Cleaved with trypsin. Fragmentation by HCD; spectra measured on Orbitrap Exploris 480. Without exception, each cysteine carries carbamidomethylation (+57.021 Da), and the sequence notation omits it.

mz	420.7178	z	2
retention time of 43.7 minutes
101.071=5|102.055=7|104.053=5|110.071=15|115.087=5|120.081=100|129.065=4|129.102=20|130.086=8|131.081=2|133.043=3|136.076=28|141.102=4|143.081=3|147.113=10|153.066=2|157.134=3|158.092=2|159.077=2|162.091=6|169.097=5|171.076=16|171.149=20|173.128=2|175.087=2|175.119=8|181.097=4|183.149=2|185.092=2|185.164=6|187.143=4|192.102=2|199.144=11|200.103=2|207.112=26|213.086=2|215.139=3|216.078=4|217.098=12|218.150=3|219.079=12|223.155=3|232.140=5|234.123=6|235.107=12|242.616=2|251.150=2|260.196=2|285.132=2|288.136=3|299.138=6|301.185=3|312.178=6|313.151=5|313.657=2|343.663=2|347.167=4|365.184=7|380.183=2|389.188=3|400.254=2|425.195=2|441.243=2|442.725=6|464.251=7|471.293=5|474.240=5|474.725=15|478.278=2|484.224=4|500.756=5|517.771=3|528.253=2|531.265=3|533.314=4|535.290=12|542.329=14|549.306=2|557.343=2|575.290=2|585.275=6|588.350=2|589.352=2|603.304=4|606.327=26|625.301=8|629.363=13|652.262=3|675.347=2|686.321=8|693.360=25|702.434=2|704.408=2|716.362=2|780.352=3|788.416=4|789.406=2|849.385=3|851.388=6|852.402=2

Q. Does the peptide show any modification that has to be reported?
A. Yes, it carries oxidation on M6.

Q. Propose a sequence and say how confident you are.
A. FSAAVM(+15.99)AK
Probability: 99%

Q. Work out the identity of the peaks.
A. {"y1 +K": 147.113, "y2 +A": 218.150, "y3 +M(+15.99)": 365.184, "y4 +V": 464.251, "y5 +A": 535.290, "y6 +A": 606.327, "y7 +S": 693.360, "b2 +FS": 235.107, "y1-H2O": 129.102, "y1-NH3": 130.086, "y3-CH4SO": 301.185, "y4-CH4SO": 400.254, "y5-CH4SO": 471.293, "y6-CH4SO": 542.329, "y7-CH4SO": 629.363, "y7-H2O": 675.347, "b2-H2O": 217.098, "b3-H2O": 288.136, "a2": 207.112, "internal AAVM(+15.99)": 389.188, "M immonium": 104.053, "F immonium": 120.081}
Likely interfering peptide: DMYYTTHDGR/3 at m/z 420.18, with y1 175.119, y2 232.140, y3 347.167, y4 484.224, y5 585.275, y6 686.321, y7 849.385